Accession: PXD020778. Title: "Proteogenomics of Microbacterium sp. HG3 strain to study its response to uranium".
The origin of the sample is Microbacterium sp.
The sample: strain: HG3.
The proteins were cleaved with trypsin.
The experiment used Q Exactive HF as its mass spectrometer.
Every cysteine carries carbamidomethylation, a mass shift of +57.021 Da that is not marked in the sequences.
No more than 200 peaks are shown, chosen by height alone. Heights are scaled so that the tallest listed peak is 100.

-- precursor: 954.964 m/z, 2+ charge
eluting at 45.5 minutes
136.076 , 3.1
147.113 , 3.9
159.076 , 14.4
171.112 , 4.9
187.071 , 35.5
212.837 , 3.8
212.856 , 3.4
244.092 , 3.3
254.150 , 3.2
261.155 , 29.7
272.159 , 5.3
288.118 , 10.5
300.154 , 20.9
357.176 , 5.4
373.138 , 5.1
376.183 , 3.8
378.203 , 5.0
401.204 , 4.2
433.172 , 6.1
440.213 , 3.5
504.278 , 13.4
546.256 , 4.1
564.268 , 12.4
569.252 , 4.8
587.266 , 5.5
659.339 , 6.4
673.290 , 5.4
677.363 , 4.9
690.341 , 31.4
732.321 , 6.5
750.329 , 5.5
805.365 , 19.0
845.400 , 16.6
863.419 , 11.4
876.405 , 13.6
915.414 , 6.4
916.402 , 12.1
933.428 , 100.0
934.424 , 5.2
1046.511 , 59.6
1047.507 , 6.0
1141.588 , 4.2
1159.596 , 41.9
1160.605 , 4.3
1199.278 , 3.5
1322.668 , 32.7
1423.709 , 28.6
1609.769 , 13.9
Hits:
#1 GEIGETYLIGADGEKDNK (very strong)
Elemental formula: C81H129N21O32
Monoisotopic mass: 1907.9113 Da
Explained intensity: 91%
Bonds covered: 15 of 17
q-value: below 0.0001
Precursor neutral mass: 1907.913 Da
Peak annotations:
y1 147.113
y2 261.155
y3 376.183
y4 504.278
y6 690.341
y7 805.365
y8 876.405
y9 933.428
y10 1046.511
y11 1159.596
y12 1322.668
y13 1423.709
y15 1609.769
b2 187.071
b3 300.154
b4 357.176
b6 587.266
b7 750.329
b8 863.419
y9-H2O 915.414
y9-NH3 916.402
y11-H2O 1141.588
b6-H2O 569.252
b7-H2O 732.321
b8-H2O 845.400
a2 159.076
a3 272.159
int IG 171.112
int GAD 244.092
int GET 288.118
int ADGE 373.138
int TYL 378.203
int IGET 401.204
immonium Y 136.076
y9 M+1 934.424
y10 M+1 1047.507
y11 M+1 1160.605